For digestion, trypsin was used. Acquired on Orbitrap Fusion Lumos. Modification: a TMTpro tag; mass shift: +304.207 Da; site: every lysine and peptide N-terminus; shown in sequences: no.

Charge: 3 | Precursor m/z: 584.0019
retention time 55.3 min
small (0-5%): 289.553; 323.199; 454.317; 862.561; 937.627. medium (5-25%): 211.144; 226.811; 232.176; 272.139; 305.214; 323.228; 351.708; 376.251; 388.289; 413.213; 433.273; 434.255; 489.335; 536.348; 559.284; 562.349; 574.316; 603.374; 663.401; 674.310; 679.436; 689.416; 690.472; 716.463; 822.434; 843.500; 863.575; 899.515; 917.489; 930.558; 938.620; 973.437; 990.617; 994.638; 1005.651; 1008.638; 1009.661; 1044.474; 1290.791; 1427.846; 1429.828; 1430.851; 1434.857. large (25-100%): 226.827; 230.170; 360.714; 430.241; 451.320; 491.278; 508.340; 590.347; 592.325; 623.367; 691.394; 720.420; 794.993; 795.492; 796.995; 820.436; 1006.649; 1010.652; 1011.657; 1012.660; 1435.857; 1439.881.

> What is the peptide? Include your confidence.
1. EGTVEPLPN[Deamidated]GK (secure)

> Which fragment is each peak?
305.214 is intact tag, 360.714 is y4 2+, 434.255 is b1, 451.320 is y1, 491.278 is b2, 508.340 is y2, 574.316 is b3-H2O, 592.325 is b3, 623.367 is y3, 663.401 is a4, 691.394 is b4, 720.420 is y4, 820.436 is b5, 917.489 is b6, 930.558 is y6

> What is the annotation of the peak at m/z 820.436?
Identity of m/z 820.436: b5 - the first 5 residues (EGTVE), charge 1+.

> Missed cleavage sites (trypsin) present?
No missed cleavages.

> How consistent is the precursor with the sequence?
Calculated m/z: 584.0008; error: +1.9 ppm.

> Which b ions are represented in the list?
b1, b2, b3, b4, b5 and b6.